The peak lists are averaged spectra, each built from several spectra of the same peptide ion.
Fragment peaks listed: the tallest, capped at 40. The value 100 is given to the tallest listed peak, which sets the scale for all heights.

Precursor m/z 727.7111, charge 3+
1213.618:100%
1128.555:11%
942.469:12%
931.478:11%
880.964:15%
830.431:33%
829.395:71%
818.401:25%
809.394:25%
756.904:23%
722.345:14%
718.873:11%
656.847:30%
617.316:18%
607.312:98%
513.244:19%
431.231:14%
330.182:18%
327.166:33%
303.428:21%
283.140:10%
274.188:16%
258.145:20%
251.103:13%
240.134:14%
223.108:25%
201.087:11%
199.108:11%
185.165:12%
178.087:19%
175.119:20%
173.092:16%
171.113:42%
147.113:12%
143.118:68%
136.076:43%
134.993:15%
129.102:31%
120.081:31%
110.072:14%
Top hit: GISYTFSIVPNALGKDDEVR
Chance of being right: 99%
Mods: none
Formula: C97H153N25O32
Share of listed intensity explained: 58%
Order not fixed by the main ion series: G1-I2, T5-F6, S7-I8, P10-A12, G14-E18
Ions assigned: 1213.618 y(11) | 607.312 y(11)^2 | 143.118 a(2) | 136.076 Imm-Y | 171.113 b(2) | 120.081 Imm-F | 656.847 y(12)^2 | 223.108 SY-CO internal | 818.401 y(7) | 756.904 y(14)^2 | 258.145 b(3) | 175.119 y(1) | 274.188 y(2) | 880.964 y(16)^2 | 240.134 b(3)-H2O | 251.103 SY internal | 931.478 y(8) | 283.140 PNA internal

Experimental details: This one is from Escherichia coli. Frag. method: HCD.